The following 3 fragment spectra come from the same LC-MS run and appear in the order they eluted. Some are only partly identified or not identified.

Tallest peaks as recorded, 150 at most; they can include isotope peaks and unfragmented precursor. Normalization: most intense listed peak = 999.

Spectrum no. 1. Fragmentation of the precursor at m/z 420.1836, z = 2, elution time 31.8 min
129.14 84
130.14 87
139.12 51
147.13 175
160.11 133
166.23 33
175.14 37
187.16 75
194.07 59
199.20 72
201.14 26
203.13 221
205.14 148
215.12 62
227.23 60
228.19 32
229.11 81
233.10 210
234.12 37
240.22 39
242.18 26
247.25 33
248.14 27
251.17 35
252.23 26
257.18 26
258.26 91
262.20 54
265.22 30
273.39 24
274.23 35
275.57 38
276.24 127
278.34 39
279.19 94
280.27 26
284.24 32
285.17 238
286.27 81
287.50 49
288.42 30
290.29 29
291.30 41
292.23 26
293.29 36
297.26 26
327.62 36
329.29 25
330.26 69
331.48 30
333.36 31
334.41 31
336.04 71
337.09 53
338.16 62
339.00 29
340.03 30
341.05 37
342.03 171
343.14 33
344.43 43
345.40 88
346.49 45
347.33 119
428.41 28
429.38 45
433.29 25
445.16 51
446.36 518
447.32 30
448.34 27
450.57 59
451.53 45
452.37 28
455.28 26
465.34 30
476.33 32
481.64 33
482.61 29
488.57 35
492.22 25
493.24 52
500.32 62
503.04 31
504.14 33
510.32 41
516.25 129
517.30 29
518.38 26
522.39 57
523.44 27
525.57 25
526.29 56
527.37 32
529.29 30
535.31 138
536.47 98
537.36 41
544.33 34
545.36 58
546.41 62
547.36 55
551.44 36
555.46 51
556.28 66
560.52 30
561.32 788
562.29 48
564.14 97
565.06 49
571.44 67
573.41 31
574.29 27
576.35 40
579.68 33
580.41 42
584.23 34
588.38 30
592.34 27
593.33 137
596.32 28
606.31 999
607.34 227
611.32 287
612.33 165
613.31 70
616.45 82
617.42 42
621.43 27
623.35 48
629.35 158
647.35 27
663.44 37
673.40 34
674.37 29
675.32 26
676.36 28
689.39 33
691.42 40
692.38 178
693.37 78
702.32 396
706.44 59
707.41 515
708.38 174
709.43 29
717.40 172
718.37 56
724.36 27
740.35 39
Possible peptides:
- MM[+15.9949]DVAEK (60%)
- M[+15.9949]MDVAEK (40%)
The doubt is over which residue is modified.
From protein: Ribonuclease PH (rph, Q6MJR9)
Species: Bdellovibrio bacteriovorus
Precursor neutral mass: 838.353 Da
Marked peaks (best match): 147.13: y1; 276.24: y2; 347.33: y3; 446.36: y4; 561.32: y5; 708.38: y6; 279.19: b2; 493.24: b4; 564.14: b5; 129.14: y1-H2O; 130.14: y1-NH3; 251.17: a2; 447.32: y4 iso1; 562.29: y5 iso1; 709.43: y6 iso1

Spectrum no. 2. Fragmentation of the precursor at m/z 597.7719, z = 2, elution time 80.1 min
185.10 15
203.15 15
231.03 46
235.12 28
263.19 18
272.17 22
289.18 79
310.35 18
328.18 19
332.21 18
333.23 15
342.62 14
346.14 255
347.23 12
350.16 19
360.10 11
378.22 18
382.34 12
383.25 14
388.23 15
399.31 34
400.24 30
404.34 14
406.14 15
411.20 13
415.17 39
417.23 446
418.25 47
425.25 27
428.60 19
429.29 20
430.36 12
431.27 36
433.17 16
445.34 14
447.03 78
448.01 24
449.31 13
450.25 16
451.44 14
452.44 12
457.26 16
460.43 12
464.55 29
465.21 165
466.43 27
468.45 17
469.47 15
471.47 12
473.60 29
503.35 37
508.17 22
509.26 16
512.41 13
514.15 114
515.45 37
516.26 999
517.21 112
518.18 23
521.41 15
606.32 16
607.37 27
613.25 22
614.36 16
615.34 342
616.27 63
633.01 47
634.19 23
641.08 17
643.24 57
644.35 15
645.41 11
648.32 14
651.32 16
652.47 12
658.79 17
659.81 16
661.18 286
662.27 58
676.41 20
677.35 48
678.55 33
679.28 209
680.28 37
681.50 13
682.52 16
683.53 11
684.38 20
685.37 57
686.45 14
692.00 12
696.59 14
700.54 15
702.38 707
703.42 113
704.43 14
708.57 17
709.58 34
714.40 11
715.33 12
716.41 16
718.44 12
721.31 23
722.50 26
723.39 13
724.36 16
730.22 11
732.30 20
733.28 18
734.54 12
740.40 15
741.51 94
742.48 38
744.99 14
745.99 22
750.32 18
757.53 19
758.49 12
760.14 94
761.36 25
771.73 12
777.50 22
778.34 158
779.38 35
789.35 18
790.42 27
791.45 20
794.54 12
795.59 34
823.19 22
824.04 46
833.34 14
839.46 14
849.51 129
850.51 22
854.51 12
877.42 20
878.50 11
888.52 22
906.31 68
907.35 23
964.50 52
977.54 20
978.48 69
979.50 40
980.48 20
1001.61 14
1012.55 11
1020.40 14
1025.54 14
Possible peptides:
- DDDFSVVQNR (99%)
Explained intensity: 63%
Precursor neutral mass: 1193.529 Da
Marked peaks: 289.18: y2; 417.23: y3; 516.26: y4; 615.34: y5; 702.38: y6; 849.51: y7; 425.25: y7++; 964.50: y8; 231.03: b2; 346.14: b3; 679.28: b6; 778.34: b7; 906.31: b8; 272.17: y2-NH3; 399.31: y3-H2O; 685.37: y6-NH3; 661.18: b6-H2O; 465.21: a4; 418.25: y3 iso1; 517.21: y4 iso1; 616.27: y5 iso1; 662.27: b6-H2O iso1; 680.28: b6 iso1; 686.45: y6-NH3 iso1; 703.42: y6 iso1; 779.38: b7 iso1; 850.51: y7 iso1; 907.35: b8 iso1

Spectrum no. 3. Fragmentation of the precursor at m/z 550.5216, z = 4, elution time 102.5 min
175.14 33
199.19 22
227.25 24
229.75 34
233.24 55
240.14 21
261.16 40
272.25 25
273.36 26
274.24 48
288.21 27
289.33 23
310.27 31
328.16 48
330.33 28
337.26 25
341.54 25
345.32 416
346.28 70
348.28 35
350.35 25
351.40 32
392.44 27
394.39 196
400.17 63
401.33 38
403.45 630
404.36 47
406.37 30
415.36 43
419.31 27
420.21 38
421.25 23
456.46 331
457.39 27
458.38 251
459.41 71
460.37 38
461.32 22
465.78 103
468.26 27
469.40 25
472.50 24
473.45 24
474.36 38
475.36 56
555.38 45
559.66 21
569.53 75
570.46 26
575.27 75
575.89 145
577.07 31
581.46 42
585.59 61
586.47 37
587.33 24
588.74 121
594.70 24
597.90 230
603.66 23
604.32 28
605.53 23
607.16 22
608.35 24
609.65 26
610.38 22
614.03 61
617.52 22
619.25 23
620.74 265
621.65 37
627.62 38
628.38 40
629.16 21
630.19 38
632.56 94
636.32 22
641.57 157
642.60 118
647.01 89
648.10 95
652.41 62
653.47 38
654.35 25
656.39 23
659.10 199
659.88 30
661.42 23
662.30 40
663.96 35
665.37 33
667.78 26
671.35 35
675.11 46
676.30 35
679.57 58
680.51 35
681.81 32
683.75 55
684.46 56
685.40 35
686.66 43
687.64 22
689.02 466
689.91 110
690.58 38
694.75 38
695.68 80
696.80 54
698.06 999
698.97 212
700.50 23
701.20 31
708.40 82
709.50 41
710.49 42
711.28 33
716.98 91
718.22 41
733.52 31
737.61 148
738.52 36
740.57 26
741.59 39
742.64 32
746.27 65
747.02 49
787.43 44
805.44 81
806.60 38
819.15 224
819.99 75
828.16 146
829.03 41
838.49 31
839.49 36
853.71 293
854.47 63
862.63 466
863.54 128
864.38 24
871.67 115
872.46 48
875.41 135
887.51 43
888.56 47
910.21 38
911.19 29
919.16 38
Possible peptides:
- EQC[+57.0215]FEALHHEIPYSIAVR (99%)
Explained intensity: 40%
From protein: GTPase Era (era, Q6MLR4)
Species: Bdellovibrio bacteriovorus
Precursor neutral mass: 2198.057 Da
Marked peaks: 175.14: y1; 345.32: y3; 458.38: y4; 708.40: y6; 805.44: y7; 403.45: y7++; 648.10: y16+++; 641.57: b10++; 698.06: b11++; 465.78: b11+++; 828.16: b13++; 871.67: b14++; 689.02: b11-H2O++; 737.61: b12-H2O++; 819.15: b13-H2O++; 862.63: b14-H2O++; 459.41: y4 iso1; 709.50: y6 iso1; 806.60: y7 iso1

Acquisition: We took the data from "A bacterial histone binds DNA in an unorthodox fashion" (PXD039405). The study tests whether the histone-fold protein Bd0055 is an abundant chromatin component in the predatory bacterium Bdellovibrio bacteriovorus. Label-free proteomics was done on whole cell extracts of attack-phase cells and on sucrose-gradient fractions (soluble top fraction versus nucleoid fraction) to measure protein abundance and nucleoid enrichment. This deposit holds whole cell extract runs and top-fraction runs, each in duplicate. Sample conditions: organism: Bdellovibrio bacteriovorus; material: cells; extract: sucrose gradient top fraction (soluble cytosolic proteins); method: LTQ Orbitrap Velos, CID, 120 min stepped gradient. The protein sample was treated with trypsin for digestion. Fragmentation = CID. Low-resolution MS/MS; allow 0.5 m/z on fragment masses.